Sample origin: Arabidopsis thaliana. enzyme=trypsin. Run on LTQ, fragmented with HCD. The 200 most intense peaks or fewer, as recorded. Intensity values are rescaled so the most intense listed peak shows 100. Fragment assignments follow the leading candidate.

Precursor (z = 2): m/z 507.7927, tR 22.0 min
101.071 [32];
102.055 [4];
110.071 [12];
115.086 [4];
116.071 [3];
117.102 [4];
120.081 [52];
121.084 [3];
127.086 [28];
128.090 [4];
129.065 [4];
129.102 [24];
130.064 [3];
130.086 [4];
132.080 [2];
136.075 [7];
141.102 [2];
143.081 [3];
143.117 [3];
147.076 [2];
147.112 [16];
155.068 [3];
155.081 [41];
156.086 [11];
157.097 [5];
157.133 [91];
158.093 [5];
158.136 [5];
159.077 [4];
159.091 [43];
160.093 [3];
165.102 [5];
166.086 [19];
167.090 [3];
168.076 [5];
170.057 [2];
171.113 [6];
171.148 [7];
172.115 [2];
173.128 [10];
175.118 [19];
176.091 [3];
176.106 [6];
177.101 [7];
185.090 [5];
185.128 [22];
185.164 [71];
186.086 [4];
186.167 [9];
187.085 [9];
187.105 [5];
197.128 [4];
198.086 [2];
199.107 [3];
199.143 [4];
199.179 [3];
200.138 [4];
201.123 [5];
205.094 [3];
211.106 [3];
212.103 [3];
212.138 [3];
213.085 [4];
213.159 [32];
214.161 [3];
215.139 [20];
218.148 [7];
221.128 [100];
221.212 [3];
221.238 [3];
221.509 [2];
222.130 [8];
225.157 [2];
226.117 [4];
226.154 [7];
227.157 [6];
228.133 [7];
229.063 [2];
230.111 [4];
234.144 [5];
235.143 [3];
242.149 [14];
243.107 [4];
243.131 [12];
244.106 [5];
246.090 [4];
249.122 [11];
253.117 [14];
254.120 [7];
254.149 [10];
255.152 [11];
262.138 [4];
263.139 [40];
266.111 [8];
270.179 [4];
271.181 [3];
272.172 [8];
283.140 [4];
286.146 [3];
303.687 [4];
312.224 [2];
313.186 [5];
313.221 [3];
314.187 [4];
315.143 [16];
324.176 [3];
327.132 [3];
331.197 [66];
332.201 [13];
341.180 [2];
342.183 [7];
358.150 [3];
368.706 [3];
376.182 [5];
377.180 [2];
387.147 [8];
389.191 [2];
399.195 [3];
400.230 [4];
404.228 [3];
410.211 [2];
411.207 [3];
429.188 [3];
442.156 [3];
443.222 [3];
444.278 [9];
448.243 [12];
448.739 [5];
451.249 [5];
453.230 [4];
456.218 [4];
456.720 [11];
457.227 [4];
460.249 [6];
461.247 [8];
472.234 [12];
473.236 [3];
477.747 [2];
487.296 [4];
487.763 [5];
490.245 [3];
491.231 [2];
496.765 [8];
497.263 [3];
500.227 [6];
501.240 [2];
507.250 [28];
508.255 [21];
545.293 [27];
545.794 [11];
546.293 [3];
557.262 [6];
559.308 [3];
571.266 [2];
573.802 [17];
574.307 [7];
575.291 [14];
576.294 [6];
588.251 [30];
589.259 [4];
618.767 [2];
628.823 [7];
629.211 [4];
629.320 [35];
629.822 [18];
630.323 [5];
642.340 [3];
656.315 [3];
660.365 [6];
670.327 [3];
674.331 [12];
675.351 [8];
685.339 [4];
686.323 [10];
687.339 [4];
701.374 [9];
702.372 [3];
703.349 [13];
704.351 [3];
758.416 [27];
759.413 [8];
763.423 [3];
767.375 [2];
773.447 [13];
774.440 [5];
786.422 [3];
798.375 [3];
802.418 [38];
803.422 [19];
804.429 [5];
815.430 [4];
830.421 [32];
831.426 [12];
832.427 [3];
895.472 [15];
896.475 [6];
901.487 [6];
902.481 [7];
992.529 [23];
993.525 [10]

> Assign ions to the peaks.
147.112 is y1 +K, 218.148 is y2 +A, 404.228 is y3 +W, 461.247 is y4 +G, 575.291 is y5 +N, 703.349 is y6 +Q, 802.418 is y7 +V, 901.487 is y8 +V, 451.249 is y8^2, 213.159 is b2 +LV, 312.224 is b3 +V, 129.102 is y1-H2O, 130.086 is y1-NH3, 200.138 is y2-H2O, 201.123 is y2-NH3, 686.323 is y6-NH3, 185.164 is a2, 101.071 is imm(Q), 159.091 is imm(W), 160.093 is imm(W) isotope, 186.167 is a2 isotope, 214.161 is b2 isotope, 576.294 is y5 isotope, 704.351 is y6 isotope, 803.422 is y7 isotope, 804.429 is y7 2nd isotope

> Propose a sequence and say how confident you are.
LVVQNGWAK
Match confidence: almost certain
Runners-up: none

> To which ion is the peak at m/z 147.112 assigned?
m/z 147.112 is y1: the last residue (K), charge 1+.

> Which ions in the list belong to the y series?
y1, y2, y3, y4, y5, y6, y7 and y8.

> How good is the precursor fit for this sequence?
From the calculated m/z, 507.7902, an error of +5.0 ppm follows.

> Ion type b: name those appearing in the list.
b2 and b3.